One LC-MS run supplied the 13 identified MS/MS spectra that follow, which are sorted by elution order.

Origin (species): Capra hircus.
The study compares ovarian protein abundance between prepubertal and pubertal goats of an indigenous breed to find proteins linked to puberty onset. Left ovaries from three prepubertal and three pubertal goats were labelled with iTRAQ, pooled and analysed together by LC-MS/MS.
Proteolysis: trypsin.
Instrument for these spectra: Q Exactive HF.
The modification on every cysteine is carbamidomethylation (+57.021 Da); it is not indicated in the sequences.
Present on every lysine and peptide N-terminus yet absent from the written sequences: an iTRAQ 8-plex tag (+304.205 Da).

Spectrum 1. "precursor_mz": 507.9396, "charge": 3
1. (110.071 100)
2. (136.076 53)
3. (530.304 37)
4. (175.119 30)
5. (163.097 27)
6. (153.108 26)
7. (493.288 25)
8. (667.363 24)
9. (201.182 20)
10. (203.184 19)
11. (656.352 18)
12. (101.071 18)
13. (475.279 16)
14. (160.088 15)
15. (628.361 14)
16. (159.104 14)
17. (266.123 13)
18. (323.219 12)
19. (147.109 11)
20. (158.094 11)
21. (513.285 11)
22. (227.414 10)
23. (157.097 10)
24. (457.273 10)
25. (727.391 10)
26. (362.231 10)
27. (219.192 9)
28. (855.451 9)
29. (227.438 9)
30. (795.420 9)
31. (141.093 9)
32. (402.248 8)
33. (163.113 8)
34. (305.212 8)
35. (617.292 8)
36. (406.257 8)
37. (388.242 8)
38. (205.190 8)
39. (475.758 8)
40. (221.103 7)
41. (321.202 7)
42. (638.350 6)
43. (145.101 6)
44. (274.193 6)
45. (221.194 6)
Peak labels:
mz,ion
175.119,y1
402.248,y3
530.304,y4
667.363,y5
795.420,y6
406.257,b1
493.288,b2
656.352,b3
727.391,b4
855.451,b5
158.094,y1-17
513.285,y4-17
475.279,b2-18
638.350,b3-18
628.361,a3
266.123,internal QH
101.071,imm. Q
110.071,imm. H
136.076,imm. Y
305.212,intact tag
Likeliest peptide: TSYAQHQQVR [99%]
PTMs: only the fixed ones
Precursor mass error: -2.1 ppm
Intensity explained: 60%
Neutral mass: 1520.797 Da

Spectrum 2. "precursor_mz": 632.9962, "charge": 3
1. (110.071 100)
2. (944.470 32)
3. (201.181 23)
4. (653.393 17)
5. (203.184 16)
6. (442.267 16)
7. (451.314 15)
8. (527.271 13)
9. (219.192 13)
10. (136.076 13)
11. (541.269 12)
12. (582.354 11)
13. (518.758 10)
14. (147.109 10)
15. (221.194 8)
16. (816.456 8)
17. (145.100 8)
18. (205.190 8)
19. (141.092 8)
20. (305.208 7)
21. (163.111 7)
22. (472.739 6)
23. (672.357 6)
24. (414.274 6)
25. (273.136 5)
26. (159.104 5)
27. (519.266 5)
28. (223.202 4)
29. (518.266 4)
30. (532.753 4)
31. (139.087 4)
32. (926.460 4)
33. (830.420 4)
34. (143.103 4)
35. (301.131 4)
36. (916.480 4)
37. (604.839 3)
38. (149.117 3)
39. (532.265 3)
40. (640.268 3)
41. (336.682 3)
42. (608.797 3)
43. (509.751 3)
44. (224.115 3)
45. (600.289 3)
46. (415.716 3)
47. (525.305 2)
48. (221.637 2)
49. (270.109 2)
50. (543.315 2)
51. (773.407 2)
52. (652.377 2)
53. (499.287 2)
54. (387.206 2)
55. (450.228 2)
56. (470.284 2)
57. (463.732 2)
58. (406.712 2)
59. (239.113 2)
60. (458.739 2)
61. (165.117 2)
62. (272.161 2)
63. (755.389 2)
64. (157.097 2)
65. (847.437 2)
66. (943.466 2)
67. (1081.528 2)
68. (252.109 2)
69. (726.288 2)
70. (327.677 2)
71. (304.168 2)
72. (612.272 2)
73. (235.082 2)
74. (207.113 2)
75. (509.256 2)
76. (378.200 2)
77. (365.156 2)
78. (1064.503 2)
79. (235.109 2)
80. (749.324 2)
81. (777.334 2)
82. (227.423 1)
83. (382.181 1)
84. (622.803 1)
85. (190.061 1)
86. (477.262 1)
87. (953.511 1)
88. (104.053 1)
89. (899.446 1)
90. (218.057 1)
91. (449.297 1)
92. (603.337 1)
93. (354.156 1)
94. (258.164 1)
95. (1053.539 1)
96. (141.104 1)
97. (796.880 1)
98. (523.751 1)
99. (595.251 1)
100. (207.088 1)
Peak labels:
mz,ion
451.314,y1
582.354,y2
653.393,y3
816.456,y4
953.511,y5
477.262,y5(2+)
442.267,b1
221.637,b1(2+)
543.315,b2
272.161,b2(2+)
672.357,b3
336.682,b3(2+)
773.407,b4
387.206,b4(2+)
830.420,b5
415.716,b5(2+)
944.470,b6
472.739,b6(2+)
1081.528,b7
541.269,b7(2+)
622.803,b8(2+)
525.305,b2-18
327.677,b3-18(2+)
755.389,b4-18
378.200,b4-18(2+)
406.712,b5-18(2+)
926.460,b6-18
463.732,b6-18(2+)
1064.503,b7-17
532.265,b7-18(2+)
532.753,b7-17(2+)
414.274,a1
224.115,internal NH-28
252.109,internal NH
104.053,imm. M
110.071,imm. H
136.076,imm. Y
305.208,intact tag
Likeliest peptide: HTETGNHYAMK [99%]
PTMs: only the fixed ones
Precursor mass error: -5.6 ppm
Intensity explained: 56%
Neutral mass: 1895.967 Da

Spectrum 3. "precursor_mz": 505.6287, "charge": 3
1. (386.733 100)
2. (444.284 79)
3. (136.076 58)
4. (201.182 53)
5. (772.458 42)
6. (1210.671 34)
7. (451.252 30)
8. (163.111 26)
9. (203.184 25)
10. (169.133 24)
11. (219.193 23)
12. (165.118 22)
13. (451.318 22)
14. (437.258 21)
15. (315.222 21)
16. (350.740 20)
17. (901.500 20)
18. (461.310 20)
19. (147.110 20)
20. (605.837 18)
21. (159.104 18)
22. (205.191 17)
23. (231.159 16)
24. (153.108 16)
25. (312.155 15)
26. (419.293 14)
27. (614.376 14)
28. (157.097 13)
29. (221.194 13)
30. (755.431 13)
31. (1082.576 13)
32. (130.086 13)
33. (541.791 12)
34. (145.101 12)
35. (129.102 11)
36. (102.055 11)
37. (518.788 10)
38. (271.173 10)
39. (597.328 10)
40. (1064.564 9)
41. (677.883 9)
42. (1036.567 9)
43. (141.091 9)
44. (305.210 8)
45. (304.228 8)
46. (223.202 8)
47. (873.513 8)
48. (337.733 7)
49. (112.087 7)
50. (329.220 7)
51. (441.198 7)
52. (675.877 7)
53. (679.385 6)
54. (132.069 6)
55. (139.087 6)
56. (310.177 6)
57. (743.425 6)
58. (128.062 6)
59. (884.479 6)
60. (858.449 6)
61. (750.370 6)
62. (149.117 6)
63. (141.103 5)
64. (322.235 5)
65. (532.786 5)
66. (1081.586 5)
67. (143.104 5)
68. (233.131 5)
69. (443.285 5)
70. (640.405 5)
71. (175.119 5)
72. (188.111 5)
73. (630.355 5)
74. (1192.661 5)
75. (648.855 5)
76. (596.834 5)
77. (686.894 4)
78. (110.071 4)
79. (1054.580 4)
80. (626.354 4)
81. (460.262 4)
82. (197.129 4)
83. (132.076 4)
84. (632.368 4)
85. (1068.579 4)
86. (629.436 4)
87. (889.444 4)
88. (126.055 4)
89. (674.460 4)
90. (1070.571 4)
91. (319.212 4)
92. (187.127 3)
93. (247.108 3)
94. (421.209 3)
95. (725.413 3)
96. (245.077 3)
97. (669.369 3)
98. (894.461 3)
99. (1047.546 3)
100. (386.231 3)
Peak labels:
mz,ion
451.318,y1
614.376,y2
743.425,y3
858.449,y4
461.310,b1
231.159,b1(2+)
329.220,b3(2+)
772.458,b4
386.733,b4(2+)
901.500,b5
451.252,b5(2+)
1064.564,b6
532.786,b6(2+)
725.413,y3-18
421.209,y4-17(2+)
1036.567,y6-18
518.788,y6-18(2+)
271.173,b2-17(2+)
640.405,b3-17
755.431,b4-17
884.479,b5-17
1047.546,b6-17
629.436,a3
312.155,internal PVD
441.198,internal PVDE
102.055,imm. E
112.087,imm. R-17
136.076,imm. Y
305.210,intact tag
Likeliest peptide: RPVDEYK [98%]
PTMs: only the fixed ones
Precursor mass error: -4.7 ppm
Intensity explained: 38%
Neutral mass: 1513.864 Da

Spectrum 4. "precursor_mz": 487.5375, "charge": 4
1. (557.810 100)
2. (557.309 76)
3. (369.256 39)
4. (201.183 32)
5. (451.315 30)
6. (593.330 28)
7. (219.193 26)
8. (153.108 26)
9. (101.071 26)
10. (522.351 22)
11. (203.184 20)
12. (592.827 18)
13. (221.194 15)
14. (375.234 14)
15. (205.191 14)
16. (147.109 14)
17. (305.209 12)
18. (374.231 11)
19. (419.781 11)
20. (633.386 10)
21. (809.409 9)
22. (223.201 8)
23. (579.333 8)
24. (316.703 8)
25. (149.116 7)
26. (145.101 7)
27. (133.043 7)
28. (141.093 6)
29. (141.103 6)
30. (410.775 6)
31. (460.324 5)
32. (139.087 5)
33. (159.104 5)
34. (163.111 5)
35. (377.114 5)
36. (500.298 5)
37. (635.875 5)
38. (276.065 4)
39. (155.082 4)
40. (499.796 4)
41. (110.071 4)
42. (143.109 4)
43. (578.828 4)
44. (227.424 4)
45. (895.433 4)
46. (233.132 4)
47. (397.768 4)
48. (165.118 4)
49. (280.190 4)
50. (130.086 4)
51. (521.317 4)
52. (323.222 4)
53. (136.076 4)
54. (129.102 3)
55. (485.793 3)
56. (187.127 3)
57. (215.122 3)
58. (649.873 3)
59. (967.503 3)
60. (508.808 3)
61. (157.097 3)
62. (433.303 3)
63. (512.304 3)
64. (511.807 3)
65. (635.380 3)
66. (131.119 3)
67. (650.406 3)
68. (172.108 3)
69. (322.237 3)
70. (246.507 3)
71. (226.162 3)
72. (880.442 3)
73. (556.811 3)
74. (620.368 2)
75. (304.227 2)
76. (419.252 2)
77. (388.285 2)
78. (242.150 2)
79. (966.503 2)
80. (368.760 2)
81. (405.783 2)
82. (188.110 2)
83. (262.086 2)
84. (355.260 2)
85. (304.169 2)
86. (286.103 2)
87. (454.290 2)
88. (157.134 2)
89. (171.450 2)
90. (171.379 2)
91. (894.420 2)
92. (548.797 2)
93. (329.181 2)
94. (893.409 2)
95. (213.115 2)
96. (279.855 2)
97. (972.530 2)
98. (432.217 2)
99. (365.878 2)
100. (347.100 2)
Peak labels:
mz,ion
451.315,y1
226.162,y1(2+)
522.351,y2
650.406,y3
369.256,b1(2+)
419.781,b2(2+)
499.796,b3(2+)
557.309,b4(2+)
592.827,b5(2+)
433.303,y1-18
633.386,y3-17
410.775,b2-18(2+)
548.797,b4-17(2+)
347.100,internal CDA
101.071,imm. Q
133.043,imm. C(cam)
305.209,intact tag
500.298,b3(2+) 13C
557.810,b4(2+) 13C
Likeliest peptide: KTCDALQAK [99%]
PTMs: only the fixed ones
Precursor mass error: -9.1 ppm
Intensity explained: 46%
Neutral mass: 1946.121 Da

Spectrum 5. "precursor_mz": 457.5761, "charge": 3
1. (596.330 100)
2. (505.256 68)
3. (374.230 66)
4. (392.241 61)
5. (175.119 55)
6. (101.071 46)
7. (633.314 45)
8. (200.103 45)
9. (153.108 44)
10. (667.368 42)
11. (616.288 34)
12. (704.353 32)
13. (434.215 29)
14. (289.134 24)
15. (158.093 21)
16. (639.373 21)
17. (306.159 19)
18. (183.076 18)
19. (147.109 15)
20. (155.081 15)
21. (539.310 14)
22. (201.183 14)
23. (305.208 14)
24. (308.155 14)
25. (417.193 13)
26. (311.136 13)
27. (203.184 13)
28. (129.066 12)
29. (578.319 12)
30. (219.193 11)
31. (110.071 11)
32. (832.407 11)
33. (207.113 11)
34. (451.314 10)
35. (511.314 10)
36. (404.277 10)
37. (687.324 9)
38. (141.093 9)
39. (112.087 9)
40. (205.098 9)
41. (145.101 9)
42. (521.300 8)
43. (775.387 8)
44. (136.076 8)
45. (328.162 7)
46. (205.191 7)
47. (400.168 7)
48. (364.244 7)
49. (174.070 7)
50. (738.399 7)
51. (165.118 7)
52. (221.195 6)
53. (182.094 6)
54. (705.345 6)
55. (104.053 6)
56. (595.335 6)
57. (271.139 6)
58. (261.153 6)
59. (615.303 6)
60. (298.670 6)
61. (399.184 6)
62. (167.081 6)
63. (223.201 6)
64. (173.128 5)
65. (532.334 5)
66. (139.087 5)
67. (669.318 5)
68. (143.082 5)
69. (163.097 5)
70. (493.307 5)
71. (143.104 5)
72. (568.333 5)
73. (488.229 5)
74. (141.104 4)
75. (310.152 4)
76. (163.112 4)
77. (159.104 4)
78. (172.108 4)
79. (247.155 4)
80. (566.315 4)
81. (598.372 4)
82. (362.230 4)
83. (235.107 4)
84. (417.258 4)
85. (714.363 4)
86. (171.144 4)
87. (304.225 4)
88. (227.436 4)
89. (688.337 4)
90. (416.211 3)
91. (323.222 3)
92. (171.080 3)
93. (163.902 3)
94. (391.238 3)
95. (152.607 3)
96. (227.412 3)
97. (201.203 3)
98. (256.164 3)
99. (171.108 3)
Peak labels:
mz,ion
175.119,y1
306.159,y2
434.215,y3
505.256,y4
633.314,y5
704.353,y6
775.387,y7
832.407,y8
392.241,b1
539.310,b2
596.330,b3
667.368,b4
738.399,b5
158.093,y1-17
289.134,y2-17
417.193,y3-17
488.229,y4-17
616.288,y5-17
687.324,y6-17
521.300,b2-18
578.319,b3-18
364.244,a1
511.314,a2
568.333,a3
639.373,a4
129.066,internal GA
143.082,internal AA
172.108,internal AQ-28
200.103,internal AQ
205.098,internal FG
271.139,internal AAQ
328.162,internal QAQ
101.071,imm. Q
104.053,imm. M
112.087,imm. R-17
Likeliest peptide: SFGAAQAQMR [99%]
PTMs: only the fixed ones
Precursor mass error: -1.1 ppm
Intensity explained: 61%
Protein match: Protein PML (PML, A0A8C2P6G4)
Neutral mass: 1369.706 Da

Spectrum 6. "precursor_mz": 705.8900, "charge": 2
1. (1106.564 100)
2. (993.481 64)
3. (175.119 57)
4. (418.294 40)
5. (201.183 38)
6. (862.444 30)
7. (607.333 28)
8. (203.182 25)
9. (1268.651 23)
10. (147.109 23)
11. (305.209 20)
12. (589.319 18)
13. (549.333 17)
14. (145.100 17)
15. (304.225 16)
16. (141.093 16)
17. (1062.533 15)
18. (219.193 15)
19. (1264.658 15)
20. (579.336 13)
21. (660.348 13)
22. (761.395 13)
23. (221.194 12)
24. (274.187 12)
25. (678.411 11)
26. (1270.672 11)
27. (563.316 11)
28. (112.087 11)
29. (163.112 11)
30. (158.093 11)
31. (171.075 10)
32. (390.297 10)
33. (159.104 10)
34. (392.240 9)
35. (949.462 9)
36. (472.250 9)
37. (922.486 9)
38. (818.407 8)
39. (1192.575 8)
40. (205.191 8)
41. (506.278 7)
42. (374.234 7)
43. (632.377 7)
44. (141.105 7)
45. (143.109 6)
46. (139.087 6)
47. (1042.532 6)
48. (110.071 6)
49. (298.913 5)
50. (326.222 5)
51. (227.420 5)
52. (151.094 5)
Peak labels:
mz,ion
175.119,y1
274.187,y2
660.348,y6
761.395,y7
862.444,y8
993.481,y9
418.294,b1
549.333,b2
922.486,b6
158.093,y1-17
472.250,y4-17
632.377,b3-18
390.297,a1
112.087,imm. R-17
Likeliest peptide: LMTTGNNTVR [90%]
PTMs: only the fixed ones
Precursor mass error: +3.6 ppm
Intensity explained: 35%
Neutral mass: 1409.765 Da

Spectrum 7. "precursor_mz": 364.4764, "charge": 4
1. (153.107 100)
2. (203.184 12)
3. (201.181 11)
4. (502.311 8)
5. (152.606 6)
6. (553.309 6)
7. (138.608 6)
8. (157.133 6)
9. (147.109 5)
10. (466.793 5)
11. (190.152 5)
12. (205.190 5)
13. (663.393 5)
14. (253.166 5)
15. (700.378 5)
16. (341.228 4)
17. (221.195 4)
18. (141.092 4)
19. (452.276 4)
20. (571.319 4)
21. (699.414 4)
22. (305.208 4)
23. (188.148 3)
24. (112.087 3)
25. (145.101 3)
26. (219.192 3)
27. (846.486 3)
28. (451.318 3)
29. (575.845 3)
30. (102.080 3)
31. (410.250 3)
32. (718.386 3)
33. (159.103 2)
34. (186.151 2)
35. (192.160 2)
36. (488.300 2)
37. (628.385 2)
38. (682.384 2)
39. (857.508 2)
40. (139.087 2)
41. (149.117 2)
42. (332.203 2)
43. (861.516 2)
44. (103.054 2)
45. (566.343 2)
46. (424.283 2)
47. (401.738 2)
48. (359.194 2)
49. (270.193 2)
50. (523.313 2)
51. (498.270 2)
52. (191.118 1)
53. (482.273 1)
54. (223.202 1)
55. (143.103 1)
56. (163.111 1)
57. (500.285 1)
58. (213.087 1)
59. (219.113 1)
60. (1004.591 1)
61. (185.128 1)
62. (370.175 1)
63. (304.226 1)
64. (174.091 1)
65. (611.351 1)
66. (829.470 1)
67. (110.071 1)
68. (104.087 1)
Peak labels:
mz,ion
451.318,y1
566.343,y2
663.393,y3
332.203,y3(2+)
410.250,y4(2+)
466.793,y5(2+)
502.311,y6(2+)
452.276,b1
523.313,b2
1004.591,b6
401.738,y4-17(2+)
424.283,a1
112.087,imm. R-17
Likeliest peptide: FAIRPDK [90%]
PTMs: only the fixed ones
Precursor mass error: -7.0 ppm
Intensity explained: 13%
Neutral mass: 1453.876 Da

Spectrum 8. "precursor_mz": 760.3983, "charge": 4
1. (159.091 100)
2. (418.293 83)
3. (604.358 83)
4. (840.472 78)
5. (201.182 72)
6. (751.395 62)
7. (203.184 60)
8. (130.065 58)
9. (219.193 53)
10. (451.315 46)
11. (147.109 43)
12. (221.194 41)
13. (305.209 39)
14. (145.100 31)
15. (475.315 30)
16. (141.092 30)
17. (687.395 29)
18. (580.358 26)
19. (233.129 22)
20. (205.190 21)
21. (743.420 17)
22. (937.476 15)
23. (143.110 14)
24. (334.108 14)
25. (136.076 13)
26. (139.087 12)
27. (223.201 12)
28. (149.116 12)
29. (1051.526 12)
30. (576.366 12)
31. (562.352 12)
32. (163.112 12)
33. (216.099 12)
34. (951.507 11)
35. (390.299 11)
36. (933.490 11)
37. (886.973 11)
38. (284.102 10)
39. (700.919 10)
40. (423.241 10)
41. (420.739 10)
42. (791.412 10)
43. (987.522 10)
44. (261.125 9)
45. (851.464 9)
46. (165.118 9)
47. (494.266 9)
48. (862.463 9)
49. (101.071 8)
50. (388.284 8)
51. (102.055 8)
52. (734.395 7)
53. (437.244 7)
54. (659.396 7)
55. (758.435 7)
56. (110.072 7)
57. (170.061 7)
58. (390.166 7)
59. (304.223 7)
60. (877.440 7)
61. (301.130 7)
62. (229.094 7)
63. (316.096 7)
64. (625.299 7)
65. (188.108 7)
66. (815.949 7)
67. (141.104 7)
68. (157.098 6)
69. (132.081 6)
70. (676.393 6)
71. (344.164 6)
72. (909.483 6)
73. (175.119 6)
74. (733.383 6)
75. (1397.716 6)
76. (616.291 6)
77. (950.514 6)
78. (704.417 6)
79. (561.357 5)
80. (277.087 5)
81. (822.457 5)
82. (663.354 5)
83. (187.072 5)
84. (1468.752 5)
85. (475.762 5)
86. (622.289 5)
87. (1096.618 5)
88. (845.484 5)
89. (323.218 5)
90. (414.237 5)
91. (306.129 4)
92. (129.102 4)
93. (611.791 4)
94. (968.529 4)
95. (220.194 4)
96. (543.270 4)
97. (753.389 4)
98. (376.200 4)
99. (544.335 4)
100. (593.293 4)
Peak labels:
mz,ion
451.315,y1
580.358,y2
743.420,y3
840.472,y4
420.739,y4(2+)
968.529,y5
700.919,y6(2+)
758.435,y7(2+)
815.949,y8(2+)
851.464,y9(2+)
886.973,y10(2+)
663.354,y12(3+)
418.293,b1
475.315,b2
604.358,b3
751.395,b4
937.476,b5
1051.526,b6
562.352,y2-18
822.457,y4-18
950.514,y5-18
951.507,y5-17
475.762,y5-18(2+)
687.395,b4-64
733.383,b4-18
987.522,b6-64
390.299,a1
576.366,a3
909.483,a5
187.072,internal GE
216.099,internal NT
229.094,internal NN
233.129,internal PY-28
261.125,internal PY
277.087,internal EM[Oxidation]
301.130,internal WN
316.096,internal GEM[Oxidation]-18
334.108,internal GEM[Oxidation]
390.166,internal PYE
676.393,internal DKQ
734.395,internal ADDK
791.412,internal DDKQ
101.071,imm. Q
102.055,imm. E
136.076,imm. Y
159.091,imm. W
305.209,intact tag
Likeliest peptide: LGEM[Oxidation]WNNTAADDKQPYEK [99%]
PTMs: oxidation on M4
Precursor mass error: +1.9 ppm
Intensity explained: 56%
Neutral mass: 3037.564 Da

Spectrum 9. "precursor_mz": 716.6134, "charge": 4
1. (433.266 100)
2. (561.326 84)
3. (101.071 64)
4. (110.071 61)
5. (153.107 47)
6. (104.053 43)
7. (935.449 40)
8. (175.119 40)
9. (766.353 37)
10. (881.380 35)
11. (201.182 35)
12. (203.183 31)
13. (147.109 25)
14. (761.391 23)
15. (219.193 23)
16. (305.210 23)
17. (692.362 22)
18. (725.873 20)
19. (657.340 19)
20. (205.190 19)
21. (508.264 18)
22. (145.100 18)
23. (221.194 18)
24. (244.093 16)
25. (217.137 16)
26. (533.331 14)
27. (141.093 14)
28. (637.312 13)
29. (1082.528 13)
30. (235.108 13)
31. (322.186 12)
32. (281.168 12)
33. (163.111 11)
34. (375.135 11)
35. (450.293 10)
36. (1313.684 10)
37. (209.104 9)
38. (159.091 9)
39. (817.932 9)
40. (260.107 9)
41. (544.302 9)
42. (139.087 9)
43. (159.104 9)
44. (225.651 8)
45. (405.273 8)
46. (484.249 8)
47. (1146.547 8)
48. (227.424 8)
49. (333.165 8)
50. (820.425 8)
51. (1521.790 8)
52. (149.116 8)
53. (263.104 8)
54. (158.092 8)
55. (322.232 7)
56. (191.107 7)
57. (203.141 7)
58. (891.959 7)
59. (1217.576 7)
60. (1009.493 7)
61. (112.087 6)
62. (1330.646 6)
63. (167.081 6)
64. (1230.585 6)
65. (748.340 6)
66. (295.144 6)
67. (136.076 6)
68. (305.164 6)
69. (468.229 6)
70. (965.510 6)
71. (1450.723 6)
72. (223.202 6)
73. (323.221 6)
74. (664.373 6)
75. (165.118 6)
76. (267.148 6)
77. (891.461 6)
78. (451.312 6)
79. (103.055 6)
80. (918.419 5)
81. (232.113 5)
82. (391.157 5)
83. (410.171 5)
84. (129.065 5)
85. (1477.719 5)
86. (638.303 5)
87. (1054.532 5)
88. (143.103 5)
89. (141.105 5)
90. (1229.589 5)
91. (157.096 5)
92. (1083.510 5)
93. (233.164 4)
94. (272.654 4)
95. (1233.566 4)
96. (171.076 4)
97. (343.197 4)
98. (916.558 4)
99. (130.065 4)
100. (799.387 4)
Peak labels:
mz,ion
175.119,y1
322.186,y2
508.264,y3
637.312,y4
766.353,y5
881.380,y6
1313.684,y7
657.340,y7(2+)
1450.723,y8
725.873,y8(2+)
484.249,y8(3+)
1521.790,y9
761.391,y9(2+)
817.932,y10(2+)
891.461,y11(2+)
433.266,b1
561.326,b2
692.362,b3
820.425,b4
935.449,b5
1082.528,b6
1229.589,b7
158.092,y1-17
305.164,y2-17
748.340,y5-18
544.302,b2-17
918.419,b5-17
405.273,a1
533.331,a2
664.373,a3
1054.532,a6
209.104,internal AH
232.113,internal QM-28
244.093,internal QD
260.107,internal QM
267.148,internal FF-28
295.144,internal FF
375.135,internal MQD
391.157,internal QDF
410.171,internal DFF
101.071,imm. Q
104.053,imm. M
110.071,imm. H
112.087,imm. R-17
159.091,imm. W
305.210,intact tag
891.959,y11(2+) 13C
1230.585,b7 13C
Likeliest peptide: QQMQDFFLAHKDEEWFR [99%]
PTMs: only the fixed ones
Precursor mass error: -4.5 ppm
Intensity explained: 63%
Neutral mass: 2862.424 Da

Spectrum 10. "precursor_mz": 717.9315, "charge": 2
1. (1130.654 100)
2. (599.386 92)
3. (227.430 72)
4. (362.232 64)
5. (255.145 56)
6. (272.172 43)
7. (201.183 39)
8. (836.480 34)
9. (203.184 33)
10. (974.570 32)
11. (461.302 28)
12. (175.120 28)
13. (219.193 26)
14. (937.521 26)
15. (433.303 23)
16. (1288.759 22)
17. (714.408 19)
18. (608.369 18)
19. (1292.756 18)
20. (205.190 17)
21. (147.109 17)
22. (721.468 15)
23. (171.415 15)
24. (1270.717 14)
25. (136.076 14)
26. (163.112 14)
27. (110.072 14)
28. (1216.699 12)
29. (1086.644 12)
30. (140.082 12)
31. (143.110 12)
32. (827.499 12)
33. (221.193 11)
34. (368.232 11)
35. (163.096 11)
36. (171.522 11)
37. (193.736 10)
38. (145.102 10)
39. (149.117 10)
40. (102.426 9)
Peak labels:
mz,ion
175.120,y1
272.172,y2
599.386,y5
714.408,y6
827.499,y7
974.570,y8
362.232,b1
461.302,b2
608.369,b3
721.468,b4
836.480,b5
937.521,b6
255.145,y2-17
368.232,y3-17
433.303,a2
Likeliest peptide: GVFLDTILPR [99%]
PTMs: only the fixed ones
Precursor mass error: -4.5 ppm
Intensity explained: 48%
Neutral mass: 1433.848 Da

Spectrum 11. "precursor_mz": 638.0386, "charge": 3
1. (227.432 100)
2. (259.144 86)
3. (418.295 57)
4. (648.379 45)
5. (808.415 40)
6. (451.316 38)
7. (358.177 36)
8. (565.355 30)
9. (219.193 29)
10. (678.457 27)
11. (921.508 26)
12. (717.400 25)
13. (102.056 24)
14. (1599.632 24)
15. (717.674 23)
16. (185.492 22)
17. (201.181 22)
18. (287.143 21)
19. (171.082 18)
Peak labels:
mz,ion
451.316,y1
565.355,y2
678.457,y3
418.295,b1
648.379,b3
808.415,b4
921.508,b5
102.056,imm. E
Likeliest peptide: LTECLEAILNK [99%]
PTMs: only the fixed ones
Precursor mass error: -1.1 ppm
Intensity explained: 42%
Neutral mass: 1911.094 Da

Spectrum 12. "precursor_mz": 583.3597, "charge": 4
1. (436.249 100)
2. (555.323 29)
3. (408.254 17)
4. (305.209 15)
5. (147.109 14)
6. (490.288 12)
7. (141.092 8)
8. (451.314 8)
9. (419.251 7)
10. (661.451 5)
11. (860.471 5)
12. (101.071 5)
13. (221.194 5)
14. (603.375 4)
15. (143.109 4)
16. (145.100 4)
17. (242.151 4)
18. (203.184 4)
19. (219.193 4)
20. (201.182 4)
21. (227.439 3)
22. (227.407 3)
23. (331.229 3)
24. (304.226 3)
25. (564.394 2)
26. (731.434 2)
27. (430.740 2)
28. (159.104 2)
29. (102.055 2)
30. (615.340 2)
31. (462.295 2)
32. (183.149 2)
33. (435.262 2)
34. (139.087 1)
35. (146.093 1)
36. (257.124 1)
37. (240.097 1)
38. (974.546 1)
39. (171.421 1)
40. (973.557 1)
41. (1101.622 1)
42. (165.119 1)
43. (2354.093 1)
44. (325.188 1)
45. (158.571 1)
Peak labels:
mz,ion
451.314,y1
564.394,y2
661.451,y3
331.229,y3(2+)
419.251,b1
490.288,b2
603.375,b3
731.434,b4
860.471,b5
973.557,b6
1101.622,b7
462.295,a2
101.071,imm. Q
102.055,imm. E
305.209,intact tag
Likeliest peptide: NALQELQQIIITPIK [99%]
PTMs: only the fixed ones
Precursor mass error: -4.2 ppm
Intensity explained: 25%
Protein match: Sterile alpha motif domain containing 4B (SAMD4B, A0A452G9I9)
Neutral mass: 2329.410 Da

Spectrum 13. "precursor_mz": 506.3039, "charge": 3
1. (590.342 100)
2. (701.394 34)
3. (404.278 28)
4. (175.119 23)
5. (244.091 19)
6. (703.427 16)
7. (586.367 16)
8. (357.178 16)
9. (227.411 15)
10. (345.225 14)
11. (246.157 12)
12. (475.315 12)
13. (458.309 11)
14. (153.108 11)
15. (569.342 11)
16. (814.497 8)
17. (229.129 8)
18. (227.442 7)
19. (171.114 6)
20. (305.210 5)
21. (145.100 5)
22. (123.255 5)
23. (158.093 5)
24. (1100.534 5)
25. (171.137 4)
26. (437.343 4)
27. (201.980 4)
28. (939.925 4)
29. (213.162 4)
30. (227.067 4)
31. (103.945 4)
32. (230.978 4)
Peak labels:
mz,ion
175.119,y1
246.157,y2
345.225,y3
458.309,y4
586.367,y5
701.394,y6
404.278,b1
475.315,b2
590.342,b3
703.427,b4
158.093,y1-17
229.129,y2-17
569.342,y5-17
171.114,internal VA
213.162,internal LV
244.091,internal DQ
357.178,internal IDQ
305.210,intact tag
Likeliest peptide: VADIIDQLVAR [99%]
PTMs: only the fixed ones
Precursor mass error: -1.9 ppm
Intensity explained: 80%
Protein match: SURP and G-patch domain containing 2 (SUGP2, A0A452DM17)
Neutral mass: 1515.890 Da